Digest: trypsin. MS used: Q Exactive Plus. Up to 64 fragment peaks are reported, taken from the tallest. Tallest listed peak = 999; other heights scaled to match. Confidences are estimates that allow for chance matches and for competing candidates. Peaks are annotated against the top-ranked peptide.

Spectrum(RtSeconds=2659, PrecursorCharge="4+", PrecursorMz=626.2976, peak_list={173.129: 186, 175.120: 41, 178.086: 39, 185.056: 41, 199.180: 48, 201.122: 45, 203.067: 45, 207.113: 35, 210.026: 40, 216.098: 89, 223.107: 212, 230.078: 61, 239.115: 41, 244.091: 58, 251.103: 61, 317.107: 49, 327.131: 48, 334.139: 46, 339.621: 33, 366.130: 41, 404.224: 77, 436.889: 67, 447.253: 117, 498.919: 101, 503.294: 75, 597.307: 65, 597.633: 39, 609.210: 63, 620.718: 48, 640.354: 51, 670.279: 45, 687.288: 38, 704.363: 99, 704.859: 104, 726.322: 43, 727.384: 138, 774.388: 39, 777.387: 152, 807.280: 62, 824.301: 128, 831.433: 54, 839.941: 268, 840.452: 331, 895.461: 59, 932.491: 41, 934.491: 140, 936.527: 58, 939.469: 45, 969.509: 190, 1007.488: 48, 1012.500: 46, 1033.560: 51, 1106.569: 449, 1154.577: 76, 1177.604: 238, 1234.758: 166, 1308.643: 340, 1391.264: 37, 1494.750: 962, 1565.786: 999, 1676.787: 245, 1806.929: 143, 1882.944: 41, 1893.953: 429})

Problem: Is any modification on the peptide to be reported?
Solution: No modifications to list.

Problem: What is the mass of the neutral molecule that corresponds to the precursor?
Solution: Evaluating 4 × (m/z − 1.00728) gives 2501.161 Da.

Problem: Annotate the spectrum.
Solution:
175.120 y_1 +R
404.224 y_3 +TQ
503.294 y_4 +V
640.354 y_5 +H
727.384 y_6 +S
969.509 y_8 +EI
1106.569 y_9 +H
1177.604 y_10 +A
1308.643 y_11 +M
436.889 y_11+++
704.363 y_12++ +V
1494.750 y_13 +S
498.919 y_13+++
1565.786 y_14 +A
839.941 y_15++ +L
1806.929 y_16 +Q
1893.953 y_17 +S
251.103 b_2 +YS
366.130 b_3 +D
609.210 b_5 +NE
824.301 b_7 +SQ
774.388 y_14-H2O++
831.433 y_15-NH3++
895.461 y_16-NH3++
807.280 b_7-NH3
223.107 a_2
173.129 internal IS-CO
185.056 internal SD-H2O
201.122 internal IS
203.067 internal SD
216.098 internal SQ
230.078 internal DN
244.091 internal NE
317.107 internal SDN
704.859 y_12++ 13C

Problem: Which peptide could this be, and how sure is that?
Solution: YSDNESQLASVMAHEISHVTQR
P(correct): 99%

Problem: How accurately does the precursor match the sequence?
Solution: Theoretical m/z 626.2974; mass error +0.3 ppm.